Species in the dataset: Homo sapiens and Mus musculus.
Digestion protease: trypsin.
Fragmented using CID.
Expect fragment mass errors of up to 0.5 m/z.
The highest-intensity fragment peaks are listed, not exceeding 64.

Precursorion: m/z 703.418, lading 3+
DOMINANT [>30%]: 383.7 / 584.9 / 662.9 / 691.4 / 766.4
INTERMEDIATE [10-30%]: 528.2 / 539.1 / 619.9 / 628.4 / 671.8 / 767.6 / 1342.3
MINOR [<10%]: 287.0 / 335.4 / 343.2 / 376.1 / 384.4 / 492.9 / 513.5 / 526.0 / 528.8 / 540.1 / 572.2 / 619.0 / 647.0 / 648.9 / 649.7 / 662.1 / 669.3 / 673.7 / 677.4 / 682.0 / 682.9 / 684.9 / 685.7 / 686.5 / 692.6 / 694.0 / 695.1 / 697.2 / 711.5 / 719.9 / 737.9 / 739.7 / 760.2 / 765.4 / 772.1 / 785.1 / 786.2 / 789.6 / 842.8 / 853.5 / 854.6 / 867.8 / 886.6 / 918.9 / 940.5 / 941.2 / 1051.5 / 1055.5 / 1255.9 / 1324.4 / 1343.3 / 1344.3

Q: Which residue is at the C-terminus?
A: Lysine, K.

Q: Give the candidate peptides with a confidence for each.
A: [TMT6plex]-LPAGSSELALSSPPPVK[TMT6plex] (99%)

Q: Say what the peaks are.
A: b1 343.2; y1 376.1; y5^2+ 383.7; b9^2+ 528.2; y3 572.2; b10^2+ 584.9; y10^2+ or b11-H2O^2+ 619.0; b11^2+ 628.4; b12-H2O^2+ 662.9; y4 669.3; b12^2+ 671.8; y5 766.4; y5 iso1 767.6; y6 853.5; y6 iso1 854.6; y7 940.5; b9 1055.5

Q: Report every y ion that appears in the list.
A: y1, y3, y4, y5, y6 and y7.

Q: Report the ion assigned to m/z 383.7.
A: The peak at m/z 383.7 comes from y5^2+, that is, the last 5 residues (PPPVK), charge 2+.